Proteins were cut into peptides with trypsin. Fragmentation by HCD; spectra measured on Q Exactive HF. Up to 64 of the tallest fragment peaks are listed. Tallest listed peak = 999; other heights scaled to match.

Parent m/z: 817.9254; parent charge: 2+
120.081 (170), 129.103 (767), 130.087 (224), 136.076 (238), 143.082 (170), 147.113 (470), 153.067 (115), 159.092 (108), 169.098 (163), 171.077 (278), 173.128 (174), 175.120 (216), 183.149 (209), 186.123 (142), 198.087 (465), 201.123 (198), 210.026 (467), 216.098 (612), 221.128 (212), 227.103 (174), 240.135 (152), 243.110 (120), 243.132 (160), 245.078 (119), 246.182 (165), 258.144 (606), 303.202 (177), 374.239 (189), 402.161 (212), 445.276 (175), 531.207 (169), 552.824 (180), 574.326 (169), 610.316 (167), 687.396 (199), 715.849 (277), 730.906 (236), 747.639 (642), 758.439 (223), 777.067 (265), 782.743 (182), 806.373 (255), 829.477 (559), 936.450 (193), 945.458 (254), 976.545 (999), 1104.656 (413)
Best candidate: [Carbamidomethyl]-GTADEKFAALEAAGVK
Certainty: 0.75
Lower-ranked matches: -
Annotated peaks:
976.545 → y10
129.103 → y1-H2O
216.098 → b2
258.144 → int(EK)
829.477 → y9
147.113 → y1
198.087 → b2-H2O
1104.656 → y11
806.373 → b7
130.087 → y1-NH3
758.439 → y8
402.161 → b4
687.396 → y7
374.239 → y4
552.824 → y11++
303.202 → y3
445.276 → y5
143.082 → int(AA)
120.081 → imm(F)
531.207 → b5
574.326 → y6
246.182 → y2
243.132 → int(LE)
240.135 → int(EK-H2O)
245.078 → int(DE)